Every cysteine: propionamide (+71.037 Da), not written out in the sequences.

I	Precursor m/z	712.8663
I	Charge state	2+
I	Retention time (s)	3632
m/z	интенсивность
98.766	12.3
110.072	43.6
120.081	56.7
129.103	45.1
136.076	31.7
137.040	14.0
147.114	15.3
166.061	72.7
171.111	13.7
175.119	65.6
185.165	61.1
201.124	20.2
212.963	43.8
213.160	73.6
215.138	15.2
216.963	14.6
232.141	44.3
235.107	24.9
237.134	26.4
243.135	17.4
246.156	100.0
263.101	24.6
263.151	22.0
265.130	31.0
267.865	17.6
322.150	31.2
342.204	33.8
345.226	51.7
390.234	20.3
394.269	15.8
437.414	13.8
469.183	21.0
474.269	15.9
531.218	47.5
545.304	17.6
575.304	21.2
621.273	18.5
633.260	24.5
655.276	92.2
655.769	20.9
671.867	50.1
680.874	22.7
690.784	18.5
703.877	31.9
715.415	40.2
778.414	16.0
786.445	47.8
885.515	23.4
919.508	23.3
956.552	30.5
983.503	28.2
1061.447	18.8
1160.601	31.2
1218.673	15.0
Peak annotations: y1 +R 175.119, y2 +A 246.156, y5 +LAD 545.304, y7 +GL 715.415, y8 +A 786.445, y9 +V 885.515, y10 +A 956.552, y12 +GM[Oxidation] 1160.601, b1 +[Formyl]-H 166.061, b2 +V 265.130, b3 +G 322.150, b4 +M[Oxidation] 469.183, b6-H2O 621.273, a2 237.134, prec-CH4SO^2+ 680.874, imm H 110.072
Top hit: [Formyl]-HVGM[Oxidation]AVAGLLADAR, fairly high, 90%
Calculated monoisotopic mass: 1423.7242 Da; Mass error: -4.3 ppm; Matched intensity: 36%; Bond coverage: 10 of 13; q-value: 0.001; From protein: Proteasome subunit alpha type-3 (PSMA3, Q58DU5)

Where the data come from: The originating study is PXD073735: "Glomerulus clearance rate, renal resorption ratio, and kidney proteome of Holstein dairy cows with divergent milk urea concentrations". This sample is of Bos taurus origin. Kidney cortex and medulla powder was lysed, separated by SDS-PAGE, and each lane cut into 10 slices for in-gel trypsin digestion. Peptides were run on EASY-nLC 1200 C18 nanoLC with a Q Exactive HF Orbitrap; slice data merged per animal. Sample conditions: strain: German Holstein; material: kidney cortex and medulla; medium: total mixed ration, 15% crude protein. Proteins were digested with trypsin. These spectra were measured on Q Exactive HF.